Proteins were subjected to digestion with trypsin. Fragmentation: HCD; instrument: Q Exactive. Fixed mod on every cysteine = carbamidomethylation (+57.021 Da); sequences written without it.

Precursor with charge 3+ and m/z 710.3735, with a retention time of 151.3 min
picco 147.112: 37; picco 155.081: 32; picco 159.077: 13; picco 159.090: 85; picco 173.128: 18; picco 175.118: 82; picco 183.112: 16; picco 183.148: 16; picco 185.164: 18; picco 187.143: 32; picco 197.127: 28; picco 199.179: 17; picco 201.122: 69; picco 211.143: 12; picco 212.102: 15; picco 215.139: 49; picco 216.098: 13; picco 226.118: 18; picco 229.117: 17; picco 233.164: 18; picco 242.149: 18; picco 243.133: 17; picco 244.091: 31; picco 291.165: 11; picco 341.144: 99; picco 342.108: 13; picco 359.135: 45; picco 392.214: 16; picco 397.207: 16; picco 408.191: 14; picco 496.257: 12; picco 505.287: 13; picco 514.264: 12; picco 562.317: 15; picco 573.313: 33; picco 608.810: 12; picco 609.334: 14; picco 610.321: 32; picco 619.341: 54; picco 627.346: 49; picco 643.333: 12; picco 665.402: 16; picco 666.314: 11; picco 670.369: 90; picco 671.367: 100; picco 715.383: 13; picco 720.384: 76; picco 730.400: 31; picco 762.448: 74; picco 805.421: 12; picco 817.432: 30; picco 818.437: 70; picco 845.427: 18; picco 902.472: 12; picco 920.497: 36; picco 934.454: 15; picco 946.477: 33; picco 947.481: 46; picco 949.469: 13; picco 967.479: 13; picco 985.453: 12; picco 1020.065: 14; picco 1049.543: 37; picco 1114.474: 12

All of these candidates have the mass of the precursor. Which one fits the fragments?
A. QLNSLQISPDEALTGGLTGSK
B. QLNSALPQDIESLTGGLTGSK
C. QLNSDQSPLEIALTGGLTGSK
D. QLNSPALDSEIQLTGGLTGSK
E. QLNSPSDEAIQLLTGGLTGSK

B, QLNSALPQDIESLTGGLTGSK. b and y ions matched: 7 for A, 12 for B, 7 for C, 7 for D and 7 for E.

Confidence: 99%
Fragment assignments:
* 147.112 = y1
* 291.165 = y3
* 392.214 = y4
* 562.317 = y6
* 619.341 = y7
* 720.384 = y8
* 920.497 = y10
* 1049.543 = y11
* 242.149 = b2
* 514.264 = b5
* 627.346 = b6
* 967.479 = b9
* 496.257 = b5-18
* 609.334 = b6-18
* 610.321 = b6-17
* 949.469 = b9-18
* 216.098 = int TGG
* 341.144 = int PQD